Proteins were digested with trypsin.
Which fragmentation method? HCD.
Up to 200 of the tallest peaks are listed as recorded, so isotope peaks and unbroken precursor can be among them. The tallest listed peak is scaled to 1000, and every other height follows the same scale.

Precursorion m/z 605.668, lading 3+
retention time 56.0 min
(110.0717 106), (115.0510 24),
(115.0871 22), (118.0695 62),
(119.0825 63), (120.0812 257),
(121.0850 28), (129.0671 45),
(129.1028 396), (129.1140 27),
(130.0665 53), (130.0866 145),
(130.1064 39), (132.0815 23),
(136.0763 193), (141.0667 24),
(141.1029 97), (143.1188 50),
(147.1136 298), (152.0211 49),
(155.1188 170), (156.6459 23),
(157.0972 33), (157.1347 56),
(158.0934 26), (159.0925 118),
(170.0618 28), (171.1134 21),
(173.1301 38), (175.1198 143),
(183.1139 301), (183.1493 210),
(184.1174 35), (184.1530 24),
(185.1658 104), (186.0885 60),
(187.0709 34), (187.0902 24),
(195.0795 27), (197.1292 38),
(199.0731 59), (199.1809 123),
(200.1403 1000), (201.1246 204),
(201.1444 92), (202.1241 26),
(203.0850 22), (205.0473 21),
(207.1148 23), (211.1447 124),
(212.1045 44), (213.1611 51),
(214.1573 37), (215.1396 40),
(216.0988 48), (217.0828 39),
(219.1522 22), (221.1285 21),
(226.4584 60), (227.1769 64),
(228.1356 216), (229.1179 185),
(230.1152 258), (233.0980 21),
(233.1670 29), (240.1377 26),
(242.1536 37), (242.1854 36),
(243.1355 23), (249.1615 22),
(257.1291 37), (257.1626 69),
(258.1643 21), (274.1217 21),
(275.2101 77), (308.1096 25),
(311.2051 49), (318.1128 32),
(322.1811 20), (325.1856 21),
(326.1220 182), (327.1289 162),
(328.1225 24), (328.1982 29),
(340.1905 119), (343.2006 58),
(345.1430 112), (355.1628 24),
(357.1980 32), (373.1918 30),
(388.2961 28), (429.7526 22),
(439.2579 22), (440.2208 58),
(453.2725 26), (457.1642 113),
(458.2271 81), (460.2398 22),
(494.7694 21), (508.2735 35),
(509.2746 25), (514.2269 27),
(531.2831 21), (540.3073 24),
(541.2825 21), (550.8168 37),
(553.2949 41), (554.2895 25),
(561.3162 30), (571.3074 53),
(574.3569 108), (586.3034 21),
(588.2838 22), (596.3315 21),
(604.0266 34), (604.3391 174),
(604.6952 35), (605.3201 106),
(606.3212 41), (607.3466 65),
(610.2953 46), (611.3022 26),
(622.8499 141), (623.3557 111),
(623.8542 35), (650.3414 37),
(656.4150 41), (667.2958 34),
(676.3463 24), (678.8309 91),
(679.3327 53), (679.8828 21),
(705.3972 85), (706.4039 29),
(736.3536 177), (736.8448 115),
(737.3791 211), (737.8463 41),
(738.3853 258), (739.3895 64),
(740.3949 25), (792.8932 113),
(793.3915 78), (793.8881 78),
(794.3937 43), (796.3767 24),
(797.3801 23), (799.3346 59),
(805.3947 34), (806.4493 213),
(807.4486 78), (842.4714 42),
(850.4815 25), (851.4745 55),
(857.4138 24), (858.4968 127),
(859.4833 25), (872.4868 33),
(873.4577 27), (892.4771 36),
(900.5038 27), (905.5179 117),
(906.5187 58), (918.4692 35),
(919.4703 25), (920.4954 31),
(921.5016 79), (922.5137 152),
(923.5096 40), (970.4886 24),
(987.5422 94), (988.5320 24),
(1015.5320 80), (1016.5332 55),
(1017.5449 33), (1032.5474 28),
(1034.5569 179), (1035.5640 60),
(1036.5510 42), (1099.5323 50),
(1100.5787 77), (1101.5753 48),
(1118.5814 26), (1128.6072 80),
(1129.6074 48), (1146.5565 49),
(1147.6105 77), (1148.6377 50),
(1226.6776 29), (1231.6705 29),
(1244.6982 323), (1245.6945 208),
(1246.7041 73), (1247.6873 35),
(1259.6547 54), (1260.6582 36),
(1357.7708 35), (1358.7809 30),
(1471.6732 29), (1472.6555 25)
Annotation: 129.1028 = y1-H2O, 130.0866 = y1-NH3, 147.1136 = y1, 201.1246 = a2, 229.1179 = b2, 275.2101 = y2, 318.1128 = internal MGE, 325.1856 = internal TQL-H2O, 327.1289 = internal DTQ-H2O, 340.1905 = internal PIE, 343.2006 = internal TQL, 345.1430 = internal DTQ, 388.2961 = y3, 439.2579 = internal PIEV, 440.2208 = b4-H2O, 453.2725 = internal LPIE, 458.2271 = b4, 540.3073 = internal PIEVT, 553.2949 = b5-H2O, 554.2895 = b5-NH3, 571.3074 = b5, 574.3569 = y5, 622.8499 = y11²⁺, 623.3557 = y11²⁺+i, 623.8542 = y11²⁺+2i, 650.3414 = b6-H2O, 705.3972 = y6, 706.4039 = y6+i, 806.4493 = y7, 807.4486 = y7+i, 851.4745 = y15²⁺, 892.4771 = b8-H2O, 905.5179 = y8, 906.5187 = y8+i, 1034.5569 = y9, 1035.5640 = y9+i, 1226.6776 = y11-H2O, 1244.6982 = y11, 1245.6945 = y11+i, 1246.7041 = y11+2i, 1357.7708 = y12, 1358.7809 = y12+i
Top hit: IDTQLPIEVTMGELKK (99%)
Chemical formula: C80H139N19O26S
Cleavages seen: 12 of 15
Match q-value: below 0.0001
Neutral mass: 1813.982 Da